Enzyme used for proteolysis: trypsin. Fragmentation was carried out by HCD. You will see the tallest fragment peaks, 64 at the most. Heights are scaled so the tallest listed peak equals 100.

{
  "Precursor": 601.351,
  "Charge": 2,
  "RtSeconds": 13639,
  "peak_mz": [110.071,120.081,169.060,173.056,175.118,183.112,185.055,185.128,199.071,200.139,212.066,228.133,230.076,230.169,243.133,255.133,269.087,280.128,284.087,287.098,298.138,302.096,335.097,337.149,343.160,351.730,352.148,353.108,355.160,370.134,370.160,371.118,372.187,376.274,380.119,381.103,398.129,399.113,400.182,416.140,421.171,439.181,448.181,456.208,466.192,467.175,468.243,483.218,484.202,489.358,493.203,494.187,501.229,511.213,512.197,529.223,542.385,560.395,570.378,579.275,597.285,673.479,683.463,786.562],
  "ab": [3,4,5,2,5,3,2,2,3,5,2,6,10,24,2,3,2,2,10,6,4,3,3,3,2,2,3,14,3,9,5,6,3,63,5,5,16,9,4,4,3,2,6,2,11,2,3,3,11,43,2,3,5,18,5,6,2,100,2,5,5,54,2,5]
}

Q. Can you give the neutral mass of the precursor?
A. That works out to 1200.687 Da: (m/z − 1.00728) × 2.

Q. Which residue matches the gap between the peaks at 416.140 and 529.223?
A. That is a gap of 113.083, so it matches leucine or isoleucine (L/I) (residue mass 113.084).

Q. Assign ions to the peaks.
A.
y1 +K[TMT6plex] 376.274
y2 +I 489.358
y3 +A 560.395
y4 +I 673.479
y5 +L 786.562
b3 +EGD 302.096
b4 +N 416.140
b5 +L 529.223
y3-H2O 542.385
b2-H2O 169.060
b3-H2O 284.087
b4-H2O 398.129
b4-NH3 399.113
b5-H2O 511.213
b5-NH3 512.197
a5 501.229
internal GD 173.056
internal IA 185.128
internal NL-CO 200.139
internal NL 228.133
internal DN 230.076
internal GDN 287.098
internal DNL 343.160
internal GDNL 400.182
cleaved tag 230.169

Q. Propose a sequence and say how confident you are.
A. EGDNLIAIK[TMT6plex]
P(correct): 99%

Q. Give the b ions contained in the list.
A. b3, b4 and b5.

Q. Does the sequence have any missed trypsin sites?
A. No missed sites.

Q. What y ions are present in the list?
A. y1, y2, y3, y4 and y5.